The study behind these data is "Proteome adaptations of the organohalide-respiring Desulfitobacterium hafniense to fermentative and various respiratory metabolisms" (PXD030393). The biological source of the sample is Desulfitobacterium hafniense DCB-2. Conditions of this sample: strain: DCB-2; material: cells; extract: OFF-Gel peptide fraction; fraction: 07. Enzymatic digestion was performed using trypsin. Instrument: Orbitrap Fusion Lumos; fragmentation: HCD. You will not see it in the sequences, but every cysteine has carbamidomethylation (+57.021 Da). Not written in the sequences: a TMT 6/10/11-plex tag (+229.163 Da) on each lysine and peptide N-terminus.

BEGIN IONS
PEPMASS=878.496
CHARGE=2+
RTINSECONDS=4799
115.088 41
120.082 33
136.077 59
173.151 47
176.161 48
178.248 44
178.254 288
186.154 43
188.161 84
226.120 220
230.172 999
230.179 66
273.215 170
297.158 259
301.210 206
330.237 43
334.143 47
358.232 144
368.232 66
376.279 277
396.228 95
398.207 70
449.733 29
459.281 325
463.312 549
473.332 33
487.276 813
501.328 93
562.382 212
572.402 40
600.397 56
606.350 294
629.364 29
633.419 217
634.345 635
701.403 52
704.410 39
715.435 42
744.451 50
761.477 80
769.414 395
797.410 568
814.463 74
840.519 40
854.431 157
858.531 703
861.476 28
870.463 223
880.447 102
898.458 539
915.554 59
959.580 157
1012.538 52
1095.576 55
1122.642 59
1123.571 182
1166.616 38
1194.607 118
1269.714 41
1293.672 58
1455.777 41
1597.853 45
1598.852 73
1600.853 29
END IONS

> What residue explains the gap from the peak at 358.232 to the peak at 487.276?
They sit 129.044 apart, and that matches glutamate (E) (residue mass 129.043).

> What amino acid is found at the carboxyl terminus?
Lysine, i.e. K.

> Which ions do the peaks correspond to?
376.28  y1 +K
463.31  y2 +S
562.38  y3 +V
633.42  y4 +A
761.48  y5 +Q
858.53  y6 +P
959.58  y7 +T
1122.64  y8 +Y
1269.71  y9 +F
1455.78  y11 +GE
301.21  b1 +A
358.23  b2 +G
487.28  b3 +E
634.35  b4 +F
797.41  b5 +Y
898.46  b6 +T
1123.57  b8 +PQ
1194.61  b9 +A
1293.67  b10 +V
744.45  y5-NH3
840.52  y6-H2O
880.45  b6-H2O
273.22  a1
330.24  a2
459.28  a3
606.35  a4
769.41  a5
870.46  a6
1095.58  a8
1166.62  a9
226.12  internal-PQ
297.16  internal-PQA
334.14  internal-GEF
396.23  internal-PQAV
398.21  internal-TPQA
120.08  Imm-F
136.08  Imm-Y
230.17  whole tag

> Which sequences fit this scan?
AGEFYTPQAVSK, secure, 99%

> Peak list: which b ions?
b1, b2, b3, b4, b5, b6, b8, b9 and b10.

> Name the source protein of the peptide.
site-specific DNA-methyltransferase (adenine-specific) (Dhaf_3954, B8FSH9), residues 190 to 201.

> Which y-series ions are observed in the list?
y1, y2, y3, y4, y5, y6, y7, y8, y9 and y11.

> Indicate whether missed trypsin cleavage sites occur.
No, none.